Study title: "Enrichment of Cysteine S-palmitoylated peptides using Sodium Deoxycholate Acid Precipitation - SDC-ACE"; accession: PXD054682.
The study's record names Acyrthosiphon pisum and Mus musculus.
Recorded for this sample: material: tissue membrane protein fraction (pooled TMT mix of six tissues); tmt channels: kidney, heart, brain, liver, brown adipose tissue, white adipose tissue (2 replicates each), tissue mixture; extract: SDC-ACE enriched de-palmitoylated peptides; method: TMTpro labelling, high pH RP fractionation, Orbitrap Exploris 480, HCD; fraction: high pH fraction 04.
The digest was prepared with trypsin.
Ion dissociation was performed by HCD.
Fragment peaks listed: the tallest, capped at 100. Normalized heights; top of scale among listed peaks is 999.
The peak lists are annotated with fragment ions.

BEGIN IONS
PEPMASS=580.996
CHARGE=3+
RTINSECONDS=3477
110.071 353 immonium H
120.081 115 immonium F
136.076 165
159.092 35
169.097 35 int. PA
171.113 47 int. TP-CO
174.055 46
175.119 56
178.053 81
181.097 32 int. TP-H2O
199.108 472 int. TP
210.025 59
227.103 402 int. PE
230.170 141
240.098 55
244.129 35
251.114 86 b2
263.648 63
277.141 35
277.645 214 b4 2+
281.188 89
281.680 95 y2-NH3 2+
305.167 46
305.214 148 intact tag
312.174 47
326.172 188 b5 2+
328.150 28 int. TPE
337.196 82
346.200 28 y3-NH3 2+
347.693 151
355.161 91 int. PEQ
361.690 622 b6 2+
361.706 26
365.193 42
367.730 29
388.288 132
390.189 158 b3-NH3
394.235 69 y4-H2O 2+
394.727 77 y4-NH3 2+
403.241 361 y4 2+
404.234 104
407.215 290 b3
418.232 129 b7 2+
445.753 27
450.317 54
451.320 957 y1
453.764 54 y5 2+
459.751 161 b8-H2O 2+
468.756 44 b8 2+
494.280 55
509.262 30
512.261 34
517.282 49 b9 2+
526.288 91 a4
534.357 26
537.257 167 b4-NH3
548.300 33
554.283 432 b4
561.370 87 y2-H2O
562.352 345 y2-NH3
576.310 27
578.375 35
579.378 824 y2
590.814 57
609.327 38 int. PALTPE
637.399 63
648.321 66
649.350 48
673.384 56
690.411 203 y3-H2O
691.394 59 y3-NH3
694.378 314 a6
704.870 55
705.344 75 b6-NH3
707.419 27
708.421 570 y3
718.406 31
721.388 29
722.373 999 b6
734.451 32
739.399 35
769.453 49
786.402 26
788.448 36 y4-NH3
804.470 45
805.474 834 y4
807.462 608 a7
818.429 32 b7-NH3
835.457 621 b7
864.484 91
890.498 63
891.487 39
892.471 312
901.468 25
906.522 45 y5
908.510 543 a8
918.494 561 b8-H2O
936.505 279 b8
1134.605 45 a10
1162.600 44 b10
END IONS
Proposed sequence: [Acetyl]-AHRFPALTPEQK[TMTpro]
How sure: firm, 99%
Formula: C73[13C]7H126N20[15N]2O21; Bonds covered: 10 of 11; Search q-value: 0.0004; Protein's organism: Mus musculus; Measured neutral mass: 1739.966 Da